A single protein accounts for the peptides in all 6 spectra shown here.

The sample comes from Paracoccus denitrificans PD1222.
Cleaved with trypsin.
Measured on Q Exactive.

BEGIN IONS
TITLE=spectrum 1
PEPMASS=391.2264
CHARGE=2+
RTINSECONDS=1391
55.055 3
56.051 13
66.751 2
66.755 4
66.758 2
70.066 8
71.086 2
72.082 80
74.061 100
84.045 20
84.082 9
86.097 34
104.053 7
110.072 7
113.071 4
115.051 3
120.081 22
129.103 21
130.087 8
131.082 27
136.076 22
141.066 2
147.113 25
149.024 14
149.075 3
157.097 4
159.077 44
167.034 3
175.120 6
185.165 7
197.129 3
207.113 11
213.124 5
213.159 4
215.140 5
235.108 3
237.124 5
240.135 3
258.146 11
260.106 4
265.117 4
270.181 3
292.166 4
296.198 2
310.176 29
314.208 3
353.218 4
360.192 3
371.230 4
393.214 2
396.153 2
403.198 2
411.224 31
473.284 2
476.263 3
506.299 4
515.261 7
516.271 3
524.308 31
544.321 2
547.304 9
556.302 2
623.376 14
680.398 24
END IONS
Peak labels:
y1 +K 147.113
y2 +Y 310.176
y3 +T 411.224
y4 +I 524.308
y5 +V 623.376
y6 +G 680.398
b2 +TG 159.077
b3 +V 258.146
b4 +I 371.230
y1-H2O 129.103
y1-NH3 130.087
y2-H2O 292.166
y3-H2O 393.214
y4-H2O 506.299
b2-H2O 141.066
b3-H2O 240.135
b4-H2O 353.218
a1 74.061
a2 131.082
int(GV) 157.097
int(VI-CO) 185.165
int(IT-H2O) 197.129
int(VI) 213.159
int(IT) 215.140
int(TY-CO) 237.124
int(TY) 265.117
int(GVI) 270.181
int(VIT-H2O) 296.198
int(VIT) 314.208
V immonium 72.082
K-NH3 immonium 84.082
L/I immonium 86.097
Y immonium 136.076
Shortlist:
- TGVITYK - 99%

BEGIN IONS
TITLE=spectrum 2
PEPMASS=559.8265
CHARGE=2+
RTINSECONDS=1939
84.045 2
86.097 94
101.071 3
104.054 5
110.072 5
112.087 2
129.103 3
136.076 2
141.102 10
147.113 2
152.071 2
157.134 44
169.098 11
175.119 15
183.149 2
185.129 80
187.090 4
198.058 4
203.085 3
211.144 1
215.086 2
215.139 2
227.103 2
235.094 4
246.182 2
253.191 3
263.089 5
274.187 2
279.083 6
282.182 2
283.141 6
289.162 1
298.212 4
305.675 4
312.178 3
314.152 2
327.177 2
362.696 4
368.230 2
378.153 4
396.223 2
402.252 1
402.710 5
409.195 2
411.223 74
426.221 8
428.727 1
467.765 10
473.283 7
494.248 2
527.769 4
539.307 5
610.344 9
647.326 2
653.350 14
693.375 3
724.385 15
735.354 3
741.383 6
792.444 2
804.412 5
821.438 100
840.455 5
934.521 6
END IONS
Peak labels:
y1 +R 175.119
y2 +H 312.178
y3 +N 426.221
y4 +I 539.307
y5 +N 653.350
y5++ 327.177
y6 +A 724.385
y6++ 362.696
y7 +P 821.438
y7++ 411.223
y8 +I 934.521
y8++ 467.765
b2 +AI 185.129
b3 +I 298.212
y3-NH3 409.195
y7-NH3 804.412
y7-NH3++ 402.710
a2 157.134
int(PA-CO) 141.102
int(PA) 169.098
int(IP-CO) 183.149
int(IP) 211.144
int(IPA) 282.182
int(PAN) 283.141
int(IPAN) 396.223
int(PANINH) 647.326
L/I immonium 86.097
H immonium 110.072
R-NH3 immonium 112.087
Shortlist:
- AIIPANINHR - 99%
Further peaks fit a co-eluting peptide: M(ox)MVMHAINR, charge 2, m/z 559.77; its peaks: b2 279.083, y2 289.162, b3 378.153, y4 473.283, y5 610.344, y6 741.383, y7 840.455

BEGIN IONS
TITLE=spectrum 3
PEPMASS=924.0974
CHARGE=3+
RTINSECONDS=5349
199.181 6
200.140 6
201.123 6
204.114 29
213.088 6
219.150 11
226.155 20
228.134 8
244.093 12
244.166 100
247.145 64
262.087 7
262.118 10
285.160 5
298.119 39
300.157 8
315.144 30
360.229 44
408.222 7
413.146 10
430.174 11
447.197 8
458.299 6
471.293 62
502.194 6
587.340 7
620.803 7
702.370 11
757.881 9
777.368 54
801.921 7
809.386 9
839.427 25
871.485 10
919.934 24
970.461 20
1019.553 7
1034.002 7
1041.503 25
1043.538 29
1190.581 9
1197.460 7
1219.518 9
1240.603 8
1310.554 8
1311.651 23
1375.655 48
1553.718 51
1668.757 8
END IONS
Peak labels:
y2 +PK 244.166
y4 +TL 458.299
y5 +E 587.340
y6 +D 702.370
y7 +H 839.427
y8 +M 970.461
y9 +A 1041.503
y11 +AQ 1240.603
y11++ 620.803
y14 +PDT 1553.718
y14++ 777.368
y15 +D 1668.757
y17++ +GL 919.934
b2 +WQ 315.144
b3 +D 430.174
y2-H2O 226.155
b2-NH3 298.119
b3-NH3 413.146
int(NL-CO) 200.140
int(DP) 213.088
int(NL) 228.134
int(QD) 244.093
int(FN) 262.118
Shortlist:
- WQDQFNLGLDPDTAQAMHDETLPK - 99%
Further peaks fit a co-eluting peptide: FVILGGAM(ox)GDTALDPAGVK, charge 2, m/z 924.48; its peaks: b2 247.145, b3 360.229, y5 471.293, y9 871.485, y11 1043.538, y12 1190.581, y15 1375.655

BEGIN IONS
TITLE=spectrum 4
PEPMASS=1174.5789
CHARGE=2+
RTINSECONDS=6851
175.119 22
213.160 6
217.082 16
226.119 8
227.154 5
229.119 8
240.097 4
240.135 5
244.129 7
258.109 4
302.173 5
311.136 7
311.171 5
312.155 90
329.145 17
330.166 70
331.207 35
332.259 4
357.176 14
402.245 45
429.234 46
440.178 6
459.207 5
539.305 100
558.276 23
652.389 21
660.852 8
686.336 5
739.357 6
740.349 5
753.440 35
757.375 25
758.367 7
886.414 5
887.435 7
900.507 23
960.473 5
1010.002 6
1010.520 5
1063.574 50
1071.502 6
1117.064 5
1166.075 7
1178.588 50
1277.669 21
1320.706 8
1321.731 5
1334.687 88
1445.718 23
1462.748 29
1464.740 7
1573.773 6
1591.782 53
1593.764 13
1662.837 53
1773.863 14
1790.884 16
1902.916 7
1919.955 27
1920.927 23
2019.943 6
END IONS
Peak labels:
y1 +R 175.119
y3 +GV 331.207
y4 +A 402.245
y5 +H 539.305
y6 +I 652.389
y7 +T 753.440
y8 +F 900.507
y9 +Y 1063.574
y10 +D 1178.588
y11 +V 1277.669
y12 +G 1334.687
y13 +Q 1462.748
y14 +E 1591.782
y15 +A 1662.837
y16 +Q 1790.884
y17++ +E 960.473
y18++ +V 1010.002
y20++ +TL 1117.064
b2 +DT 217.082
b3 +L 330.166
b4 +V 429.234
b5 +E 558.276
b6 +Q 686.336
b7 +A 757.375
b8 +E 886.414
b10 +QG 1071.502
y13-NH3 1445.718
y14-H2O 1573.773
y16-NH3 1773.863
y16-NH3++ 887.435
y17-NH3 1902.916
b3-H2O 312.155
b7-H2O 739.357
b7-NH3 740.349
a3 302.173
parent-NH3++ 1166.075
int(LV) 213.160
int(VE) 229.119
int(EQ-H2O) 240.097
int(EQ) 258.109
int(EQA-H2O) 311.136
int(EQA) 329.145
int(VEQ) 357.176
Shortlist:
- DTLVEQAEQGVDYFTIHAGVR - 99%

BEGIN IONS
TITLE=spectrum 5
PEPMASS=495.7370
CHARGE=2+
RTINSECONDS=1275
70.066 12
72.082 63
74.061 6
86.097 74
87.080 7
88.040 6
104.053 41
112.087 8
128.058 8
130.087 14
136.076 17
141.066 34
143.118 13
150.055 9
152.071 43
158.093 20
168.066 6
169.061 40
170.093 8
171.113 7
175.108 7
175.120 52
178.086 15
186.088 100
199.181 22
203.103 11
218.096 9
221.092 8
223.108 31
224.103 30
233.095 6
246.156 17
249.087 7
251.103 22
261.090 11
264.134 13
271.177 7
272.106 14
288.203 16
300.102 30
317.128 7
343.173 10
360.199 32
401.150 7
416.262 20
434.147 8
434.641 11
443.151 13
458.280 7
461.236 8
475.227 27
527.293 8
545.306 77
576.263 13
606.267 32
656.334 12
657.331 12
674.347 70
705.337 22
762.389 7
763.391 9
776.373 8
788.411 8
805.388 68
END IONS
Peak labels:
y1 +R 175.120
y2 +L 288.203
y3 +Q 416.262
y4 +E 545.306
y5 +E 674.347
y6 +M 805.388
b2 +AN 186.088
b3 +M 317.128
y2-NH3 271.177
y4-H2O 527.293
y5-H2O 656.334
b2-NH3 169.061
b3-NH3 300.102
a2 158.093
int(ME-CO) 233.095
int(ME) 261.090
L/I immonium 86.097
M immonium 104.053
R-NH3 immonium 112.087
Shortlist:
- ANMEEQLR - 99%

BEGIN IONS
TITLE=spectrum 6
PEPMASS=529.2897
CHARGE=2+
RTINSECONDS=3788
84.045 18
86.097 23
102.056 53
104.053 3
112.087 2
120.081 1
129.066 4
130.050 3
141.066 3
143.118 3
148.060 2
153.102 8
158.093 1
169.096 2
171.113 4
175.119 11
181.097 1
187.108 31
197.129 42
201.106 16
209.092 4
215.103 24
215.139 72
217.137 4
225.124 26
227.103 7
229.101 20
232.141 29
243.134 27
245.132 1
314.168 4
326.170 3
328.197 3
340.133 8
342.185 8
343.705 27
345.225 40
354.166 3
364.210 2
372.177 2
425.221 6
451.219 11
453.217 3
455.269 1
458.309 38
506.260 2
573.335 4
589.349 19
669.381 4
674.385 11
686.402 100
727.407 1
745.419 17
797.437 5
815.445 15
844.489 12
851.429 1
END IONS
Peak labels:
y1 +R 175.119
y2 +G 232.141
y3 +I 345.225
y4 +I 458.309
y5 +M 589.349
y6 +P 686.402
y6++ 343.705
y7 +E 815.445
b2 +EL 243.134
b3 +E 372.177
y1-NH3 158.093
y3-NH3 328.197
y6-NH3 669.381
y7-H2O 797.437
b2-H2O 225.124
b3-H2O 354.166
b4-H2O 451.219
a1 102.056
a2 215.139
int(IG-CO) 143.118
int(IG) 171.113
int(PM-CO) 201.106
int(EP-H2O) 209.092
int(MI-CO) 217.137
int(EP) 227.103
int(PM) 229.101
int(MI) 245.132
int(PMI) 342.185
int(PMII) 455.269
E-H2O immonium 84.045
L/I immonium 86.097
M immonium 104.053
R-NH3 immonium 112.087
Shortlist:
- ELEPMIIGR - 99%

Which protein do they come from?
Phosphomethylpyrimidine synthase (thiC, A1B684).

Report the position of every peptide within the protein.
AIIPANINHR (178-187), ELEPMIIGR (188-196), DTLVEQAEQGVDYFTIHAGVR (283-303), ANMEEQLR (411-418), TGVITYK (478-484), WQDQFNLGLDPDTAQAMHDETLPK (515-538).

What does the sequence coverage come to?
79 of 599 residues (13%).